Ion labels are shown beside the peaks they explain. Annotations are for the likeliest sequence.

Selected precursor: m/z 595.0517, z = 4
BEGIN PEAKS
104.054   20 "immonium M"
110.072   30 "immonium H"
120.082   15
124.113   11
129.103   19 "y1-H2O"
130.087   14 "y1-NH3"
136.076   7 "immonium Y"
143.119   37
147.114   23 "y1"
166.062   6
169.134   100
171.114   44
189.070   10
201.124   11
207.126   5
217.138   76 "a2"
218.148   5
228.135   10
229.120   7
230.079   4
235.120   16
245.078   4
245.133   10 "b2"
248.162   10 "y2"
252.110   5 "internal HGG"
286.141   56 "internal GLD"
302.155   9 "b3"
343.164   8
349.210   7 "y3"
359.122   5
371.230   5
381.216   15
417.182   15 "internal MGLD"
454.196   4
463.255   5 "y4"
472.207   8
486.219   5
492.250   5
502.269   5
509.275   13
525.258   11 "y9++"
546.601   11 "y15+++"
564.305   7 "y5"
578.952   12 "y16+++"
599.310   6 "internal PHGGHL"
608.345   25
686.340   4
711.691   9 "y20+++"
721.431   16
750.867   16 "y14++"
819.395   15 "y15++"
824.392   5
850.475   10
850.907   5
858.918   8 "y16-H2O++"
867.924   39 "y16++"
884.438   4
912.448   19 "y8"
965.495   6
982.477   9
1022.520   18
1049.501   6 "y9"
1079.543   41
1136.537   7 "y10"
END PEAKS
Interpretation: IMGLDLPHGGHLSHGYQTNTTK (prob. 0.99)
Molecular formula: C103H161N31O32S
Calculated monoisotopic mass: 2376.1645 Da
Error: +5.6 ppm
Share of listed intensity explained: 48%
Backbone bonds with an ion: 13 of 21
Protein's organism: Candida albicans

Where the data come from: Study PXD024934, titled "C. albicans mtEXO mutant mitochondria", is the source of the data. The sample material stems from Candida albicans. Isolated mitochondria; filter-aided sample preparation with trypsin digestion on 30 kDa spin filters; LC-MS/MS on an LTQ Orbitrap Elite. The sample: material: isolated mitochondria; extract: FASP trypsin digest. Digestion enzyme: trypsin. Mass spectrometer LTQ Orbitrap Elite, fragmentation HCD.